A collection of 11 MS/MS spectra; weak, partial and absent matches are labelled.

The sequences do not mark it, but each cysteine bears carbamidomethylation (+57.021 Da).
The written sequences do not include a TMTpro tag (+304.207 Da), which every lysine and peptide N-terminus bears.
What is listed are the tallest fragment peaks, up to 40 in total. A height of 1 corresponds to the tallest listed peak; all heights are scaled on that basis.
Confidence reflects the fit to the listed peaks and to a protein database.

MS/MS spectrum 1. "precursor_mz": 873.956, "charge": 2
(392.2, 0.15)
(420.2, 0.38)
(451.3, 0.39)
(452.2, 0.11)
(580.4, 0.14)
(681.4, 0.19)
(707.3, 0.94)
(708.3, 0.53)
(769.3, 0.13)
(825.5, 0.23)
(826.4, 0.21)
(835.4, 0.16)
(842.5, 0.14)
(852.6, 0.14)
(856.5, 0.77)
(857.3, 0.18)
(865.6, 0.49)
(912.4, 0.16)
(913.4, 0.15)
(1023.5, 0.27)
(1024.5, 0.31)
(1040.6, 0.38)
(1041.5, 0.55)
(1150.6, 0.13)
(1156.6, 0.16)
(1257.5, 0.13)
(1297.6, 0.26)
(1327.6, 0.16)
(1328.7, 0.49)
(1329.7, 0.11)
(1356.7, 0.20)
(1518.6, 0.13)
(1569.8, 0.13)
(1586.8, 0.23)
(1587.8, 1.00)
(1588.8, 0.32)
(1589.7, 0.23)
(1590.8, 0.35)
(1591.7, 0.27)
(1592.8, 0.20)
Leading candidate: DATDQSGSTEK, very strong
Elemental formula: C59[13C]14H121N15[15N]4O29
Backbone bonds with an ion: 7 of 10
Fragment ions: a1 at 392.2 | b1 at 420.2 | y1 at 451.3 | y1 13C at 452.2 | y2 at 580.4 | y3 at 681.4 | b4 at 707.3 | b4 13C at 708.3 | y5 at 825.5 | b5 at 835.4 | y6 at 912.4 | y7-17 at 1023.5 | y7 at 1040.6 | b9-17 at 1150.6 | y10 at 1327.6

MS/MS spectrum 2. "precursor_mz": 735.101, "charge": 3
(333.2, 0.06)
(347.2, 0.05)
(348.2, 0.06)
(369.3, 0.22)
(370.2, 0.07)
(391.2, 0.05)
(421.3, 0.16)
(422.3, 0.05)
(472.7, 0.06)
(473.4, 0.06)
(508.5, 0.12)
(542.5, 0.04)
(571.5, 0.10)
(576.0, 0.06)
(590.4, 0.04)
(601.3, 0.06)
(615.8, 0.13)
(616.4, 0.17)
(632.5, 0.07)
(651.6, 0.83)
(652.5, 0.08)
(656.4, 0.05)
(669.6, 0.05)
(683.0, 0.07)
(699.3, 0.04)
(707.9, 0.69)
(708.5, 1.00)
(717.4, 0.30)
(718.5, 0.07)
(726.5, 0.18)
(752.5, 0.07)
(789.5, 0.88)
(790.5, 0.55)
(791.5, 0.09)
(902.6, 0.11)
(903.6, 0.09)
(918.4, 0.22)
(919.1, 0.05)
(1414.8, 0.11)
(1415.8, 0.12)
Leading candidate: AAAAAAAAAASGAAIPPLIPPR, weak
Fragment ions: a1 at 348.2 | y3 at 369.3 | y3 13C at 370.2 | b10(2+) at 508.5 | b12-18(2+) or b4-18 at 571.5 | b13(2+) at 615.8 | a5 at 632.5 | b14(2+) at 651.6 | b15(2+) at 707.9 | y7 at 789.5 | y7 13C at 790.5 | y8 at 902.6 | b19(2+) at 918.4 | b15 at 1414.8 | b15 13C at 1415.8

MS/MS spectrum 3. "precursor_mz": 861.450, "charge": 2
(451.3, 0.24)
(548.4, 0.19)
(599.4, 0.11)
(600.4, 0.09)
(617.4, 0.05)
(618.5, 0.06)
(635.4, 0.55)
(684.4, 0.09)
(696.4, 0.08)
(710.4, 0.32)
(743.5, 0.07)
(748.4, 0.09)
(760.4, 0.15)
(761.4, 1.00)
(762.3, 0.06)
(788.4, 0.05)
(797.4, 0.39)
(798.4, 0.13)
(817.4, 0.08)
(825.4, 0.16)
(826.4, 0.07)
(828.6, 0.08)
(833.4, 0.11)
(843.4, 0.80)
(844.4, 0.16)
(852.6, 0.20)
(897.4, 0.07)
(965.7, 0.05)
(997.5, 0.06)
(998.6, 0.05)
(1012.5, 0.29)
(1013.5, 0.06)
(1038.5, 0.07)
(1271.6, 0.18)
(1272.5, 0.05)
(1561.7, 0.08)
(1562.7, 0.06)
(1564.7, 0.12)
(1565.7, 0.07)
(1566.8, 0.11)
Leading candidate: SYENVDSGDK, strong
Elemental formula: C61[13C]14H118N14[15N]4O27
Backbone bonds with an ion: 5 of 9
Fragment ions: y1 at 451.3 | y2-18 at 548.4 | b3 at 684.4 | y4 at 710.4 | b4 at 798.4 | y5 at 825.4 | y5 13C at 826.4 | precursor-18(2+) at 852.6 | b5 at 897.4 | b6 at 1012.5 | b6 13C at 1013.5 | y7 at 1038.5 | b9 at 1271.6 | b9 13C at 1272.5

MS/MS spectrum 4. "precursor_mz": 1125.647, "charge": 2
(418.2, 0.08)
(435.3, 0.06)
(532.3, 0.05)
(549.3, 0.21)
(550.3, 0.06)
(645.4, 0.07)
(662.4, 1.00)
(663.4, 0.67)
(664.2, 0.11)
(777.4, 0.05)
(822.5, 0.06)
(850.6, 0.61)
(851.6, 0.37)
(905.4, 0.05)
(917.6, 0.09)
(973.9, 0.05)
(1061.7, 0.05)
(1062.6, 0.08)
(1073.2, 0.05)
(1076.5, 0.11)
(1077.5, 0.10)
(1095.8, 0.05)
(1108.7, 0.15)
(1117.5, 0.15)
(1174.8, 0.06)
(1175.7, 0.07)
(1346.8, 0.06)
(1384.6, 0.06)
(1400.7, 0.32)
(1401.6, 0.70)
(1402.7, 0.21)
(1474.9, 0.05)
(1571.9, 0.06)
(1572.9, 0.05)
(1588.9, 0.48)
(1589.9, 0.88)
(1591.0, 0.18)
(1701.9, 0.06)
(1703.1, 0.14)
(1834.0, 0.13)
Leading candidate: LKPNLGNGADLPNYR, very strong
Elemental formula: C88[13C]14H166N24[15N]4O28
Backbone bonds with an ion: 8 of 14
Fragment ions: b1 at 418.2 | y3-17 at 435.3 | y4-17 at 532.3 | y4 at 549.3 | y4 13C at 550.3 | y5-17 at 645.4 | y5 at 662.4 | y6 at 777.4 | a2 at 822.5 | b2 at 850.6 | b2 13C at 851.6 | y8 at 905.4 | b4 at 1061.7 | y10 at 1076.5 | precursor-17(2+) at 1117.5 | b5 at 1174.8 | y13 at 1400.7 | b10-17 at 1571.9 | b10-17 13C at 1572.9 | b10 at 1588.9 | b11 at 1701.9

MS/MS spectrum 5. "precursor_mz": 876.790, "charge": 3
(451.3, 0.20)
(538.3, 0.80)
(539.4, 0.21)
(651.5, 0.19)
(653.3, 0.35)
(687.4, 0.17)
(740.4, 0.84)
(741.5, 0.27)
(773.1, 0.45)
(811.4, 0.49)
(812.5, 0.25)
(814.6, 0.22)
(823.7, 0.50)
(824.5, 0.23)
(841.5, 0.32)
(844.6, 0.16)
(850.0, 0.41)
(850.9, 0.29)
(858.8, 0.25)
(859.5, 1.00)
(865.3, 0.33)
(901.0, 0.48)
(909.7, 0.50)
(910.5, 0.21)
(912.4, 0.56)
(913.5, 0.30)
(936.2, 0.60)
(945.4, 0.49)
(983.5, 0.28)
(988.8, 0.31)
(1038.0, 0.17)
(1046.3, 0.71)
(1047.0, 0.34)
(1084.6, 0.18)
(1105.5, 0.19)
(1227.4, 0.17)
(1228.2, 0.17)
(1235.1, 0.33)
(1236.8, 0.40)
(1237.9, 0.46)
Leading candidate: MRPNSNTPVNETATASDSK, very strong
Elemental formula: C96[13C]14H184N28[15N]4O39S
Backbone bonds with an ion: 10 of 18
Fragment ions: y1 at 451.3 | y2 at 538.3 | y2 13C at 539.4 | b9(2+) at 651.5 | y3 at 653.3 | y4 at 740.4 | y4 13C at 741.5 | b11(2+) at 773.1 | y5 at 811.4 | y5 13C at 812.5 | b12-18(2+) at 814.6 | b12(2+) at 823.7 | b13-18(2+) at 850.0 | b13(2+) at 858.8 | b14(2+) at 909.7 | y6 at 912.4 | b15(2+) at 945.4 | y7 at 983.5 | b16(2+) at 988.8 | b17(2+) at 1046.3 | y8 at 1084.6 | b7 at 1105.5

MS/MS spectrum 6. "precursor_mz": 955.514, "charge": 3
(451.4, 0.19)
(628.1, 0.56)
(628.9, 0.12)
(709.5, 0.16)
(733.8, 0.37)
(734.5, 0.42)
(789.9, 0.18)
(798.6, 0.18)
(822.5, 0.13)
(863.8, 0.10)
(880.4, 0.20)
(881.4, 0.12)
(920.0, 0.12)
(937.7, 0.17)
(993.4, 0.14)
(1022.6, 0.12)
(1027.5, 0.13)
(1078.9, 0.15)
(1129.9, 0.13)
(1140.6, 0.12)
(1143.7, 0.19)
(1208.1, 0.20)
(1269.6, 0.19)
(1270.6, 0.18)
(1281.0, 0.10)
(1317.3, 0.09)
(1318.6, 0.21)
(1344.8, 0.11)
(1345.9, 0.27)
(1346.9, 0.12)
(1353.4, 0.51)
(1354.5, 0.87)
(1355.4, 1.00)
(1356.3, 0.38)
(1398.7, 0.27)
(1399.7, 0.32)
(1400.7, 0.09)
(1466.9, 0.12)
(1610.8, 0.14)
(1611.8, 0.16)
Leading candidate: SSQGSEFLEEPDKLEEK, very strong
Elemental formula: C107[13C]21H205N23[15N]6O43
Backbone bonds with an ion: 10 of 16
Fragment ions: y1 at 451.4 | y5(2+) at 628.1 | y3 at 709.5 | y8(2+) at 798.6 | y4 at 822.5 | b6 at 880.4 | b6 13C at 881.4 | y11(2+) at 993.4 | b7 at 1027.5 | b14(2+) at 1078.9 | y14(2+) at 1129.9 | b8 at 1140.6 | b16(2+) at 1208.1 | b9 at 1269.6 | b9 13C at 1270.6 | b10 at 1398.7 | y7 at 1466.9 | b12 at 1610.8 | b12 13C at 1611.8

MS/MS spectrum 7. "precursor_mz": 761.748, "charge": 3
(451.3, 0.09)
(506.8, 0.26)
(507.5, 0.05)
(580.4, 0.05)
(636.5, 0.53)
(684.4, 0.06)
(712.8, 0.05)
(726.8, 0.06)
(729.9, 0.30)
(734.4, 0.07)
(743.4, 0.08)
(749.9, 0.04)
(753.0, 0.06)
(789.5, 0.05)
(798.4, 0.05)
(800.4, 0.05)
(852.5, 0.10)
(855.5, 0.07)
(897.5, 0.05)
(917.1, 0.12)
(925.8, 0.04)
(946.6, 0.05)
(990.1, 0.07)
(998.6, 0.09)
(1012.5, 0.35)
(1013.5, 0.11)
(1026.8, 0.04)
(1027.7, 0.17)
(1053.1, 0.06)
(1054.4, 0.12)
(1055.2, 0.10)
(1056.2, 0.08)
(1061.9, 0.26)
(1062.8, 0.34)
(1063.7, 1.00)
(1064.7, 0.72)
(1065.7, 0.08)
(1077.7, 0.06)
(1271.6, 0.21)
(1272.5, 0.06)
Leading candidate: SYENVDSGDKEK, very strong
Elemental formula: C80[13C]21H162N18[15N]6O34
Backbone bonds with an ion: 8 of 11
Fragment ions: y1 at 451.3 | b6(2+) at 506.8 | y2 at 580.4 | b9(2+) or y6(2+) at 636.5 | b3 at 684.4 | y8-18(2+) at 734.4 | y8(2+) at 743.4 | b4 at 798.4 | y9(2+) at 800.4 | b10(2+) at 852.5 | b5 at 897.5 | b11(2+) at 917.1 | y11(2+) at 946.6 | b6 at 1012.5 | b6 13C at 1013.5 | b9 at 1271.6 | b9 13C at 1272.5

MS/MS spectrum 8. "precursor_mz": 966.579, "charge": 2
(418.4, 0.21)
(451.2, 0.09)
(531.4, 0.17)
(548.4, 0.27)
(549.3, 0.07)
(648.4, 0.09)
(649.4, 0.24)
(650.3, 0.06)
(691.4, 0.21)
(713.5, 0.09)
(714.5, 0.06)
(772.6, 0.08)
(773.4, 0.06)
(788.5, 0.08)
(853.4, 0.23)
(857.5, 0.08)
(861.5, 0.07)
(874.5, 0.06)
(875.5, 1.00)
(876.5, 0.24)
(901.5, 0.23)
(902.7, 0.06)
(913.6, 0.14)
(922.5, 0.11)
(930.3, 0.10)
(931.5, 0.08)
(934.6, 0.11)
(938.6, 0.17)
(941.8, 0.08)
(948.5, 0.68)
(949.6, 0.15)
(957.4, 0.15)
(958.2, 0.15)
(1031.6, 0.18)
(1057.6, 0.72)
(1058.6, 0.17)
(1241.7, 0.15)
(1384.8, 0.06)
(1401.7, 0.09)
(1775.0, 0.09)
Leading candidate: IICPIGVPETPK, very strong
Elemental formula: C76[13C]14H152N16[15N]4O23S
Backbone bonds with an ion: 9 of 11
Fragment ions: b1 at 418.4 | y1 at 451.2 | b2 at 531.4 | y2 at 548.4 | y2 13C at 549.3 | y3 at 649.4 | y3 13C at 650.3 | b3 at 691.4 | b4 at 788.5 | y5-18 at 857.5 | y5 at 875.5 | y5 13C at 876.5 | b5 at 901.5 | b5 13C at 902.7 | precursor-18(2+) at 957.4 | y7 at 1031.6 | b7 at 1057.6 | b7 13C at 1058.6 | y9 at 1241.7 | y10 at 1401.7

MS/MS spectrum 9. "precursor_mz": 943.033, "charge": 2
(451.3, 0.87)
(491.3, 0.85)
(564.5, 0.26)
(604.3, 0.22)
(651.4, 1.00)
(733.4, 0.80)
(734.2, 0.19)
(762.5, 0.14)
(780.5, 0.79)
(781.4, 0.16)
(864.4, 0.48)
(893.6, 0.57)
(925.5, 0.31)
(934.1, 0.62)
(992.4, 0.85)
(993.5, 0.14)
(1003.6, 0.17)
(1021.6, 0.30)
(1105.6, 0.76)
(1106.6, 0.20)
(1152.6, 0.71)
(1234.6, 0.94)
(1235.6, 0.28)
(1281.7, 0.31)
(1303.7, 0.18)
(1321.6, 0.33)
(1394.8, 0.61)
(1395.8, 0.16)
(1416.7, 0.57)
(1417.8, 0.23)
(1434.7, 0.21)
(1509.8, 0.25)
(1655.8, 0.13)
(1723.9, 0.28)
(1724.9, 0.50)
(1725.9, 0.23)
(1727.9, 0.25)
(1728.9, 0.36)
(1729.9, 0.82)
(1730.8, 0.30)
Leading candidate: ADLEMQIESLK, very strong
Elemental formula: C70[13C]14H143N15[15N]4O26S
Backbone bonds with an ion: 10 of 10
Fragment ions: y1 at 451.3 | b2 at 491.3 | y2 at 564.5 | b3 at 604.3 | y3 at 651.4 | b4 at 733.4 | b4 13C at 734.2 | y4-18 at 762.5 | y4 at 780.5 | y4 13C at 781.4 | b5 at 864.4 | y5 at 893.6 | precursor-18(2+) at 934.1 | b6 at 992.4 | b6 13C at 993.5 | y6-18 at 1003.6 | y6 at 1021.6 | b7 at 1105.6 | b7 13C at 1106.6 | y7 at 1152.6 | b8 at 1234.6 | b8 13C at 1235.6 | y8 at 1281.7 | b9-18 at 1303.7 | b9 at 1321.6 | y9 at 1394.8 | y9 13C at 1395.8 | b10-18 at 1416.7 | b10-18 13C at 1417.8 | b10 at 1434.7 | y10 at 1509.8

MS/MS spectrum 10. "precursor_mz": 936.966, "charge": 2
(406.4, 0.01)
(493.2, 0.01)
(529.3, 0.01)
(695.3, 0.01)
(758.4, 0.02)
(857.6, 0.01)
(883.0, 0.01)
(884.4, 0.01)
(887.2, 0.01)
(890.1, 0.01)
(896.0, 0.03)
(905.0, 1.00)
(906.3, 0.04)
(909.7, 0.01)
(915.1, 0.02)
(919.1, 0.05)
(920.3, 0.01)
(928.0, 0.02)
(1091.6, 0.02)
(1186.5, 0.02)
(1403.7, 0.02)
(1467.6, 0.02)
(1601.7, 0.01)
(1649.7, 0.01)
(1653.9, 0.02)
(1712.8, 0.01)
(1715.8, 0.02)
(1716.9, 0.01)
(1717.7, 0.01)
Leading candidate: TSTTSSM(ox)VASAEQPR, strong
Elemental formula: C69[13C]7H130N20[15N]2O30S
Backbone bonds with an ion: 2 of 14
Fragment ions: y4 at 529.3 | b13 at 1601.7

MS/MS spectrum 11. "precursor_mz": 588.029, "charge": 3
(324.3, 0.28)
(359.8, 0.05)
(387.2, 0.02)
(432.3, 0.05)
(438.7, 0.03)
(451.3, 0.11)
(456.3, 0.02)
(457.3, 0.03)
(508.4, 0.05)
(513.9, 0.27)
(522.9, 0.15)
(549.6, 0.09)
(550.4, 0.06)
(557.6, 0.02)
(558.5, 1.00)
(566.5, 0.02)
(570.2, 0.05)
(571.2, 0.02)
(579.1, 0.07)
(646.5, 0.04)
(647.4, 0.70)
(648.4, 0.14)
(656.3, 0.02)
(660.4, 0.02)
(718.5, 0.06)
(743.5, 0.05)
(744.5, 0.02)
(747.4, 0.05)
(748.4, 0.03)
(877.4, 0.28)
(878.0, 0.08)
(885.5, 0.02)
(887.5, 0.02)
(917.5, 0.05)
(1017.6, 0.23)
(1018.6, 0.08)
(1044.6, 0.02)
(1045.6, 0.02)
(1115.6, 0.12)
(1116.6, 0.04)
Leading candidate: LNQSPSLAPVK, very strong
Elemental formula: C67[13C]14H138N16[15N]4O22
Backbone bonds with an ion: 5 of 10
Fragment ions: y3(2+) at 324.3 | y4(2+) at 359.8 | y1 at 451.3 | b6-18(2+) at 457.3 | y7(2+) at 508.4 | b7-18(2+) at 513.9 | b7(2+) at 522.9 | b8-18(2+) at 549.6 | b8(2+) at 558.5 | y3 at 647.4 | y3 13C at 648.4 | b3 at 660.4 | y4 at 718.5 | b4 at 747.4 | b4 13C at 748.4 | b7 at 1044.6 | b8 at 1115.6 | b8 13C at 1116.6

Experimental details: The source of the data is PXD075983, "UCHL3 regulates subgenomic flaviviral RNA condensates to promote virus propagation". The sample material stems from Homo sapiens. Proteins were cut into peptides with trypsin. The instrument was Q Exactive HF, and the fragmentation method was CID. The fragment scans are low resolution (about ±0.5 m/z).